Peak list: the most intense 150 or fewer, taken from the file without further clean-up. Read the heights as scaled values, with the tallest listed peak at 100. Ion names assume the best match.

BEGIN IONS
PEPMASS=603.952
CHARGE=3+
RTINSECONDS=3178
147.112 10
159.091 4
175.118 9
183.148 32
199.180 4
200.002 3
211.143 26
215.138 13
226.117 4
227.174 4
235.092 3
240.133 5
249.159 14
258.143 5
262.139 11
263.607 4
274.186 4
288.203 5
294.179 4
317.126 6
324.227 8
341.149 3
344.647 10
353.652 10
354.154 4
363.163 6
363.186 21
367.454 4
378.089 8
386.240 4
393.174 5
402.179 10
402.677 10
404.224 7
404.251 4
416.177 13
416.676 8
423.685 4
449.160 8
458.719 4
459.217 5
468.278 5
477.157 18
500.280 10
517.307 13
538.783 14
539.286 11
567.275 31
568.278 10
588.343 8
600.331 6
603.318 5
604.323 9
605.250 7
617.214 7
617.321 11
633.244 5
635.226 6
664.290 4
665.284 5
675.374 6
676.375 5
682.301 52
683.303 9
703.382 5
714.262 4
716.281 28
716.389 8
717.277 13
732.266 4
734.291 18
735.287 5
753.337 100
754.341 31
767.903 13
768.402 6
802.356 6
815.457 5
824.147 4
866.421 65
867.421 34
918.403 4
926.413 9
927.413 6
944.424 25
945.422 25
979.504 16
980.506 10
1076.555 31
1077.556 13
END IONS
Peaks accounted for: 147.112 [y1], 262.139 [y2], 363.186 [y3], 567.275 [y5], 682.301 [y6], 753.337 [y7], 866.421 [y8], 979.504 [y9], 1076.555 [y10], 538.783 [y10++], 258.143 [b2], 635.226 [b5], 734.291 [b6], 416.177 [b7++], 944.424 [b8], 664.290 [y6-H2O], 240.133 [b2-H2O], 617.214 [b5-H2O], 716.281 [b6-H2O], 926.413 [b8-H2O], 183.148 [internal-PL-CO], 199.180 [internal-LI-CO], 211.143 [internal-PL], 227.174 [internal-LI], 317.126 [internal-C(cam)GV], 324.227 [internal-PLI], 378.089 [internal-C(cam)C(cam)G], 449.160 [internal-KC(cam)C(cam)], 477.157 [internal-C(cam)C(cam)GV], 416.676 [b7++ M+1], 539.286 [y10++ M+1], 568.278 [y5 M+1], 683.303 [y6 M+1], 754.341 [y7 M+1], 867.421 [y8 M+1], 927.413 [b8-H2O M+1], 945.422 [b8 M+1], 980.506 [y9 M+1], 1077.556 [y10 M+1]
Top hit: EKC(cam)C(cam)GVPLIAN(deam)GFTDK
Confidence in the match: very high
Mods: carbamidomethylation on C3, carbamidomethylation on C4 and deamidation on N11 | Molecular formula: C77H124N20O26S2 | Calculated monoisotopic mass: 1808.8437 Da | Matched intensity: 69% | Bond coverage: 11 of 15 | Observed mass: 1808.834 Da

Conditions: The enzyme used for digestion was trypsin. Fragmentation by HCD; spectra measured on Orbitrap Fusion Lumos.